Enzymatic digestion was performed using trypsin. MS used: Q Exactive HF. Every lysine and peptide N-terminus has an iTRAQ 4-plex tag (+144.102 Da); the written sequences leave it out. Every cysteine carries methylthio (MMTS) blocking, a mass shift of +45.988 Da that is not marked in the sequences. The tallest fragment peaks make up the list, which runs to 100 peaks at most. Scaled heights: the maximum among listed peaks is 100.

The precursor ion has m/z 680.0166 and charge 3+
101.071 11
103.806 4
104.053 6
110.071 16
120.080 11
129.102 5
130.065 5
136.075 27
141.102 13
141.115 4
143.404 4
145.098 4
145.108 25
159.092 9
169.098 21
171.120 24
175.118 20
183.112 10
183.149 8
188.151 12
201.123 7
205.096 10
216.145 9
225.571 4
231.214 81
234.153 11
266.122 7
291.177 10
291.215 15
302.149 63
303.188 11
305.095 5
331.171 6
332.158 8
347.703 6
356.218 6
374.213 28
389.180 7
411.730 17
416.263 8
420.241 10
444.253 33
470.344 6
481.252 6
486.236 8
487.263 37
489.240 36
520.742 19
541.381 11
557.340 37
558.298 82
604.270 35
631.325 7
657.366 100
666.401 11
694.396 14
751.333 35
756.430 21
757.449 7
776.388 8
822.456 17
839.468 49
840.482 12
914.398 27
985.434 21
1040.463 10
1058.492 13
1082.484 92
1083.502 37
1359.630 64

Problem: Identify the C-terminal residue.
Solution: Residue: arginine (R).

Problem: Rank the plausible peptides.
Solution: INDAVVTVPAYFN[+0.9840]DAQR (firm, 99%)

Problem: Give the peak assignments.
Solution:
101.071 → imm. Q
120.080 → imm. F
136.075 → imm. Y
141.102 → internal-PA-CO
145.108 → whole tag
169.098 → internal-PA
175.118 → y1
183.112 → internal-VT-H2O
201.123 → internal-VT
332.158 → internal-PAY
374.213 → y3
487.263 → b3
489.240 → y4
558.298 → b4
604.270 → y5
657.366 → b5
751.333 → y6
756.430 → b6
776.388 → y14++
839.468 → b7-H2O
914.398 → y7
985.434 → y8
1082.484 → y9